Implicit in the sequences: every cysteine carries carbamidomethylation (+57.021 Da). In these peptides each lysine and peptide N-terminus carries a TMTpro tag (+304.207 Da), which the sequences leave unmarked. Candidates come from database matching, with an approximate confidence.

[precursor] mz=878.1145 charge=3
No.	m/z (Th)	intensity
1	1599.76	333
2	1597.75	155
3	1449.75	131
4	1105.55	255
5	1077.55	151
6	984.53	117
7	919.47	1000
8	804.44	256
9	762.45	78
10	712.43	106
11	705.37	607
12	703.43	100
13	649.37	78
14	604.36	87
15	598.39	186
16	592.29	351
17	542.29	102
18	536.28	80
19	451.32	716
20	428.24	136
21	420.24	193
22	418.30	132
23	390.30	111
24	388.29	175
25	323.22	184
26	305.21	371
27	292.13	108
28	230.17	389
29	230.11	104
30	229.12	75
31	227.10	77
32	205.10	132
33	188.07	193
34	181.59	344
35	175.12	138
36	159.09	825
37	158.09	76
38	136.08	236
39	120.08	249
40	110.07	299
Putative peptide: DGDLVDWWTQQSANNFK (prob. 99%)
Mods: only the fixed ones
Molecular formula: C106[13C]14H176N26[15N]4O36
Calculated monoisotopic mass: 2631.3215 Da
Matched intensity: 59%
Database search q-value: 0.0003
From protein: Neprilysin (Mme, Q61391)
Organism: Mus musculus
Residues the ladder does not order: G2-D3, W8-Q11, S12-N14
Fragment annotation:
120.08  immonium F
159.09  immonium W
229.12  DL internal
230.11  TQ internal
305.21  whole tag
420.24  b1
451.32  y1
592.29  b3
598.39  y2
705.37  b4
712.43  y3
804.44  b5
919.47  b6
984.53  y6
1077.55  a7
1105.55  b7

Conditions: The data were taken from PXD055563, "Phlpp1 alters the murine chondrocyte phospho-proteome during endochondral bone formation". Organism: Mus musculus. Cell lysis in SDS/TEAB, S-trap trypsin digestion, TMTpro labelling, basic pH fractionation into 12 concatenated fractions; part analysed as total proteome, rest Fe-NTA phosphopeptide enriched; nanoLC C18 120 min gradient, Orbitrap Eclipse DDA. The sample: material: chondrocytes; extract: total protein (unenriched); fraction: 06. Peptides were generated by digestion with trypsin.